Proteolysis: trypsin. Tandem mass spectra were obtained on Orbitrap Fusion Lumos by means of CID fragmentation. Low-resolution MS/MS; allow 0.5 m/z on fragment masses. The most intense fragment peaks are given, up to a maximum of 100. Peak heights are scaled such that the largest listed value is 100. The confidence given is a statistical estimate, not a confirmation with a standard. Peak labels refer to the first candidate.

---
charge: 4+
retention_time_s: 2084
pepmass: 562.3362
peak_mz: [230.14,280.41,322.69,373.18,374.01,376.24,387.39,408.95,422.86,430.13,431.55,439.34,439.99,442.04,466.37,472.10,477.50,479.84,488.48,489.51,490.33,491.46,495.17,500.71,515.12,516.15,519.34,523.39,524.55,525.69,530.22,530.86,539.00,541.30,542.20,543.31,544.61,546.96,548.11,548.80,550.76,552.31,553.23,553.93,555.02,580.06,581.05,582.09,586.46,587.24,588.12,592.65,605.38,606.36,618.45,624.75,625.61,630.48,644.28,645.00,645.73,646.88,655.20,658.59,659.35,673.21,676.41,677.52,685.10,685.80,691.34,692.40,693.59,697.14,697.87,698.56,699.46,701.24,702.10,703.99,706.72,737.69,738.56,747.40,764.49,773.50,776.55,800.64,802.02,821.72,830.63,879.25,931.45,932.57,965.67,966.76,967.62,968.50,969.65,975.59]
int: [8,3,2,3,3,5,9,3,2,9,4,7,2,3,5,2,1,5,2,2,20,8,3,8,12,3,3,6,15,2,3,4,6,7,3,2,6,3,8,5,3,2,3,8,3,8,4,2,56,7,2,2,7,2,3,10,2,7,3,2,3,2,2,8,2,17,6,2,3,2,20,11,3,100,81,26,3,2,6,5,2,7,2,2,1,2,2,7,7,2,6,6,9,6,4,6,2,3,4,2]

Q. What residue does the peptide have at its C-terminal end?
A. K, lysine.

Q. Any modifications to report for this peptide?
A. Yes (a TMT 6/10/11-plex tag on the N-terminus, a TMT 6/10/11-plex tag on K1, a TMT 6/10/11-plex tag on K6 and a TMT 6/10/11-plex tag on K13).

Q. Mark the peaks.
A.
- y1, 376.24
- b3²⁺, 387.39
- y2, 490.33
- y2 iso1, 491.46
- b9³⁺, 524.55
- b10³⁺ or y12-H2O³⁺, 548.11
- y12³⁺, 553.93
- b11³⁺, 586.46
- y3, 605.38
- y3 iso1, 606.36
- b12³⁺, 624.75
- b6²⁺, 658.59
- y4, 676.41
- y4 iso1, 677.52
- b7-H2O²⁺, 697.87
- y7, 931.45
- y7 iso1, 932.57

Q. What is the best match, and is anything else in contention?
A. [TMT6plex]-K[TMT6plex]GEANK[TMT6plex]PSAADNK[TMT6plex] (confidence 99%)

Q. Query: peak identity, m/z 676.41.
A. Peak m/z 676.41 -> y4: the last 4 residues (ADNK), charge 1+.